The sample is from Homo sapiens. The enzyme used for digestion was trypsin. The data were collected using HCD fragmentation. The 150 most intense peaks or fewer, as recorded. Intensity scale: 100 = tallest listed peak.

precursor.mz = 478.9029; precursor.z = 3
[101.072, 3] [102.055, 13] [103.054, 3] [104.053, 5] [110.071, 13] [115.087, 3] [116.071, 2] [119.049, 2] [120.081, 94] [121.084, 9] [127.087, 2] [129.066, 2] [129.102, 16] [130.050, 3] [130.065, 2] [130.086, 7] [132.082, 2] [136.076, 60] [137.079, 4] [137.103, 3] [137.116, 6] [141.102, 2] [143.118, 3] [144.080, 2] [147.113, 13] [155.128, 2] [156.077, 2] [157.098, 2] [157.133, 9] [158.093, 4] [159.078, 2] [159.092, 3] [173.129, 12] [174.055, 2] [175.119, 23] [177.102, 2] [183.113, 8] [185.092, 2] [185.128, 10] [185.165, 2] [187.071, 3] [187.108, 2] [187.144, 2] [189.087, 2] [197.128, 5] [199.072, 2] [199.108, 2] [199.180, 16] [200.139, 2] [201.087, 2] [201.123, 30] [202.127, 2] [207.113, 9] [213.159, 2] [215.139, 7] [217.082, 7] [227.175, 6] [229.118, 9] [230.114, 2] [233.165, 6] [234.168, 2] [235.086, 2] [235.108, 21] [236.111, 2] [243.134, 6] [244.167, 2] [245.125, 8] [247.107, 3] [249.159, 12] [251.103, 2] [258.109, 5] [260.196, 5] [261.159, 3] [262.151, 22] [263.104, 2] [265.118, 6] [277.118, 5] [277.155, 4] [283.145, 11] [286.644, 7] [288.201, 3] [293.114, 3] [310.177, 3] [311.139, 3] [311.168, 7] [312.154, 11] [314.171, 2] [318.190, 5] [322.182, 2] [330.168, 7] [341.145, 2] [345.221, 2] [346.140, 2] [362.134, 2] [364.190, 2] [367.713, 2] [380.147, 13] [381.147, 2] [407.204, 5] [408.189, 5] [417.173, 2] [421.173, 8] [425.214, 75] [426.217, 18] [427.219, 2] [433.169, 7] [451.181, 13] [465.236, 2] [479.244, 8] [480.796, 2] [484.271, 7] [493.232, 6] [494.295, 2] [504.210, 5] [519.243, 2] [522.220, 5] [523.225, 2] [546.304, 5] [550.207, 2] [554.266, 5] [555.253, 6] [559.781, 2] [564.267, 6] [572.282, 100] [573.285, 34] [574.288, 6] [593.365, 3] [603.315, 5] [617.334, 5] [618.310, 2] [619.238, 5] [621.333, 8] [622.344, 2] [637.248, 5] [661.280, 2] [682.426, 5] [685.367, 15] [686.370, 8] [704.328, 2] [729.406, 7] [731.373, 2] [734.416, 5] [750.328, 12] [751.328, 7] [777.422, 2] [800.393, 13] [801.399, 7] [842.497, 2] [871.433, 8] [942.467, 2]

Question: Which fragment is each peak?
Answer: 175.119 y1 +R, 262.151 y2 +S, 425.214 y3 +Y, 572.282 y4 +F, 286.644 y4^2, 685.367 y5 +I, 800.393 y6 +D, 871.433 y7 +A, 942.467 y8 +A, 201.123 b2 +IS, 330.168 b3 +E, 493.232 b4 +Y, 564.267 b5 +A, 750.328 b7 +AD, 158.093 y1-NH3, 245.125 y2-NH3, 407.204 y3-H2O, 408.189 y3-NH3, 554.266 y4-H2O, 555.253 y4-NH3, 183.113 b2-H2O, 312.154 b3-H2O, 173.129 a2, 465.236 a4, 159.078 internal-AD-CO, 187.071 internal-AD, 189.087 internal-SE-CO, 199.072 internal-SE-H2O, 207.113 internal-YA-CO, 217.082 internal-SE, 229.118 internal-DI, 233.165 internal-IF-CO, 235.108 internal-YA, 251.103 internal-YS, 258.109 internal-AAD, 261.159 internal-IF, 265.118 internal-EY-CO, 283.145 internal-FY-CO, 293.114 internal-EY, 311.139 internal-FY, 362.134 internal-SEY-H2O, 380.147 internal-SEY, 421.173 internal-YAAD, 451.181 internal-SEYA, 102.055 imm(E), 120.081 imm(F), 136.076 imm(Y), 121.084 imm(F)+i, 137.079 imm(Y)+i, 202.127 b2+i, 234.168 internal-IF-CO+i, 236.111 internal-YA+i, 381.147 internal-SEY+i, 426.217 y3+i, 427.219 y3+2i, 573.285 y4+i, 574.288 y4+2i, 686.370 y5+i, 751.328 b7+i, 801.399 y6+i

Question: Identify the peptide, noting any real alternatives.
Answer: ISEYAADIFYSR [secure, 99%]

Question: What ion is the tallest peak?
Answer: Identity of m/z 572.282: y4 - the last 4 residues (FYSR), charge 1+.